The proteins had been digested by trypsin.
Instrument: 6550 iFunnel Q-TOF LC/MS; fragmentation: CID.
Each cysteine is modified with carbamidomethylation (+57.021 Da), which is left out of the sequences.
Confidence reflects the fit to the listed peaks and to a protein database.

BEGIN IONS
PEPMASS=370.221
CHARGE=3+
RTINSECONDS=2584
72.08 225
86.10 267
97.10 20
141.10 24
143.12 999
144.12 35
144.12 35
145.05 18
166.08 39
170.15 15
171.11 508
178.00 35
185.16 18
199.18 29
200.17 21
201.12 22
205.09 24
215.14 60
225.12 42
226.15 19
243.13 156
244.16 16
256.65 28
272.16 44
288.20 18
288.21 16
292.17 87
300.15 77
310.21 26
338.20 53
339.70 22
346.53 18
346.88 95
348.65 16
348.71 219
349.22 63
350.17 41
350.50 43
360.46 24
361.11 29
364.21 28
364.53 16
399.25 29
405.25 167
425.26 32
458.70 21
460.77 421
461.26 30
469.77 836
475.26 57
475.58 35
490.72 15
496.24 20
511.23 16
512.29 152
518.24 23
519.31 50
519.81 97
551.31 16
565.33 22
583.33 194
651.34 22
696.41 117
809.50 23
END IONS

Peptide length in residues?
Residue count: 10.

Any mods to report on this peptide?
No reportable modification.

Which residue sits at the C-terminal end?
Residue: arginine (R).

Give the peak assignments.
288.20 -> y2, 425.26 -> y3, 512.29 -> y4, 256.65 -> y4^2+, 583.33 -> y5, 292.17 -> y5^2+, 696.41 -> y6, 348.71 -> y6^2+, 809.50 -> y7, 405.25 -> y7^2+, 469.77 -> y8^2+, 519.31 -> y9^2+, 171.11 -> b2, 300.15 -> b3, 339.70 -> y6-H2O^2+, 460.77 -> y8-H2O^2+, 461.26 -> y8-NH3^2+, 143.12 -> a2, 272.16 -> a3, 364.21 -> precursor-H2O^3+, 215.14 -> EL-CO internal, 243.13 -> EL internal, 72.08 -> immonium V, 86.10 -> immonium L/I

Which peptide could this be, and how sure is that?
AVELIASHLR (confidence 99%)

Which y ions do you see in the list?
y2, y3, y4, y5, y6, y7, y8 and y9.

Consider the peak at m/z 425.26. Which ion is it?
What appears at m/z 425.26 is y3, namely the last 3 residues (HLR), charge 1+.